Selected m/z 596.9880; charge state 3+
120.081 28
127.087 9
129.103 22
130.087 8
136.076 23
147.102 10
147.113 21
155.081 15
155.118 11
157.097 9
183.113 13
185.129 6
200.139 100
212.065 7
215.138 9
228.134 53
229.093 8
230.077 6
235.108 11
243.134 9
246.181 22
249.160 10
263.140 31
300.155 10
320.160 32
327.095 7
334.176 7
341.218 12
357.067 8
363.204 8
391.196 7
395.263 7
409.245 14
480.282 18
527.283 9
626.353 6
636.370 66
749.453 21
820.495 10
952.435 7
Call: NILEGVNNDAIGVAYVK
Confidence: high
Elemental formula: C79H129N21O26
Mass error: +0.2 ppm
Bond coverage: 11 of 16
Precursor neutral mass: 1787.942 Da
Peak labels: 129.103: y1-H2O, 130.087: y1-NH3, 136.076: Imm-Y, 147.113: y1, 157.097: int. GV, 185.129: int. AI, 200.139: a2, 215.138: int. LE-CO, 228.134: b2, 229.093: int. NN, 230.077: int. ND, 235.108: int. AY, 243.134: int. LE, 246.181: y2, 263.140: int. YV, 300.155: int. LEG, 334.176: int. VAY, 341.218: b3, 391.196: int. GVAY, 409.245: y3, 480.282: y4, 527.283: b5, 626.353: b6, 636.370: y6, 749.453: y7, 820.495: y8, 952.435: b9-NH3

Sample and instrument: Enzyme: trypsin. Instrument: Q Exactive HF (fragmentation by HCD).